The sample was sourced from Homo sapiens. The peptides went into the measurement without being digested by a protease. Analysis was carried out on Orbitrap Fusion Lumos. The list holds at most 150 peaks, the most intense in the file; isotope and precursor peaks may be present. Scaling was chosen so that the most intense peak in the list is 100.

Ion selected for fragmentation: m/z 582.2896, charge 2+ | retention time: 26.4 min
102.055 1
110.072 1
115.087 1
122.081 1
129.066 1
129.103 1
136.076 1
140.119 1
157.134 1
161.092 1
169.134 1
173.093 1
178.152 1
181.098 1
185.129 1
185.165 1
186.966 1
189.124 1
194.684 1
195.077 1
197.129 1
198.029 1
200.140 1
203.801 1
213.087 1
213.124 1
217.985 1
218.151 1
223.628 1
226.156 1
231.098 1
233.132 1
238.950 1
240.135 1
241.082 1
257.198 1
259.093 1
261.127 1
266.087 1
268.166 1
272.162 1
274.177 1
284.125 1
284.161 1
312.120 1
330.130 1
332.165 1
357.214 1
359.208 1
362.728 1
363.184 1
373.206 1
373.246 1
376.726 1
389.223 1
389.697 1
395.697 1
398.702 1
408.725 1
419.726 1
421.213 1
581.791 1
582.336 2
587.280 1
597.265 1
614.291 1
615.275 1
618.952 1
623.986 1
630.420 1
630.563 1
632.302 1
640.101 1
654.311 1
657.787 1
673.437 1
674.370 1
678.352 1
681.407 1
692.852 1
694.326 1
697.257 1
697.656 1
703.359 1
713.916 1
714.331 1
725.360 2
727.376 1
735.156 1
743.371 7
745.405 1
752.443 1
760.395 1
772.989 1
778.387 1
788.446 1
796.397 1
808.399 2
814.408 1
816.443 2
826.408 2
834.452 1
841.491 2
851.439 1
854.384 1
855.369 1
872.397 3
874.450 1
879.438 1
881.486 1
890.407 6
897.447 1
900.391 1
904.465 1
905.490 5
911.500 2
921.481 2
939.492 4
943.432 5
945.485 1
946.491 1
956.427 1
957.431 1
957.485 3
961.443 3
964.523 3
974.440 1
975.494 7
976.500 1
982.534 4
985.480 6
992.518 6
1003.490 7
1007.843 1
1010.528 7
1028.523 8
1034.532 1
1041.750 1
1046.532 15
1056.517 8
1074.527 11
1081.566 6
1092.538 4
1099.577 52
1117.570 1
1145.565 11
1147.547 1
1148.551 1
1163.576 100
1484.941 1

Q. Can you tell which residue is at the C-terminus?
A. Alanine, A.

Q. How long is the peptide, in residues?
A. Number of residues: 10.

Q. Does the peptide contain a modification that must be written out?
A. Yes. Present: oxidation on M7.

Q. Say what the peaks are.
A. y(2) +AA (161.092), y(3) +L (274.177), y(4) +M(ox) (421.213), y(6) +EK (678.352), y(7) +R (834.452), y(8) +A (905.490), y(9) +E (1034.532), b(2) +EE (259.093), b(3) +A (330.130), b(5) +RE (615.275), b(6) +K (743.371), b(7) +M(ox) (890.407), b(8) +L (1003.490), b(9) +A (1074.527), y(4)-64 (357.214), y(7)-18 (816.443), y(7)-18(2+) (408.725), y(8)-64 (841.491), b(2)-18 (241.082), b(3)-18 (312.120), b(5)-18 (597.265), b(6)-18 (725.360), b(6)-18(2+) (363.184), b(7)-64 (826.408), b(7)-18 (872.397), b(8)-64 (939.492), b(8)-18 (985.480), b(9)-64 (1010.528), b(9)-18 (1056.517), a(1) (102.055), a(2) (231.098), a(5) (587.280), a(8) (975.494), a(9) (1046.532), precursor (1163.576), int M(ox)LA (332.165), int KM(ox)L (389.223), a(8) M+1 (976.500)

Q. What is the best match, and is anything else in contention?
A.
  EEAREKM(ox)LAA (near certain, 99%)

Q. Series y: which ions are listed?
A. y2, y3, y4, y6, y7, y8 and y9.

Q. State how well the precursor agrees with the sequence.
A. Expected m/z 582.2899; deviation -0.5 ppm.